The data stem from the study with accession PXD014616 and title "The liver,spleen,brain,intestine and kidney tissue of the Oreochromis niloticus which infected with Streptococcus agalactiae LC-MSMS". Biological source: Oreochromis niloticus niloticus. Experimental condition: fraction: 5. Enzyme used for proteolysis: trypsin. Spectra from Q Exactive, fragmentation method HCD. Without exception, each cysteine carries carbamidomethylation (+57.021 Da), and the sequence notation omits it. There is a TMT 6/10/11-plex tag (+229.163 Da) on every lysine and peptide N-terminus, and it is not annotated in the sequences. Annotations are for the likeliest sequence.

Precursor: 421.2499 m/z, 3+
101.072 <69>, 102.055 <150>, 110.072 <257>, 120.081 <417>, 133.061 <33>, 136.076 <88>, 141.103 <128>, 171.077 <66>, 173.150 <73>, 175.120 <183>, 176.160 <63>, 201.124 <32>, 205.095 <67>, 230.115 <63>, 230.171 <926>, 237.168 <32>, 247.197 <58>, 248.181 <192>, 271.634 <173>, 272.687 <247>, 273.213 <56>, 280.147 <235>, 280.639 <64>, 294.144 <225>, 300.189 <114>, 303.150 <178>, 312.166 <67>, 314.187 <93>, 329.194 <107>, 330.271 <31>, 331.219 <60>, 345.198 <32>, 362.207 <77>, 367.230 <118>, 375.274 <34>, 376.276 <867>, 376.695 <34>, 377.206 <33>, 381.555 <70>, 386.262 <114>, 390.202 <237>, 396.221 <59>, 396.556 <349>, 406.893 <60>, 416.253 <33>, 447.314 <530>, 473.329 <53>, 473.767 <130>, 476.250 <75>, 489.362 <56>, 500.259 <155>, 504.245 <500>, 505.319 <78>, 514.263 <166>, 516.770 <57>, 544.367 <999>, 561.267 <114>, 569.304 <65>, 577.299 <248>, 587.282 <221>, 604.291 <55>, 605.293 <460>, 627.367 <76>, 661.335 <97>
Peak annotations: y1 +K (376.28), y2 +A (447.31), y3 +P (544.37), y3^2+ (272.69), b1 +C (390.20), b2 +N (504.25), b3 +T (605.29), b3-H2O (587.28), a1 (362.21), a2 (476.25), a3 (577.30), cleaved tag (230.17)
Proposed sequence: CNTLPAK
Reliability: 0.99
PTMs: only the fixed ones | Formula: C49[13C]8H98N12[15N]2O15S | Calculated monoisotopic mass: 1260.7266 Da | Mass error: +1.0 ppm | Backbone bonds with an ion: 6 of 6 | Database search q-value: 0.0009 | Organism: Oreochromis niloticus | Residues the ladder does not order: none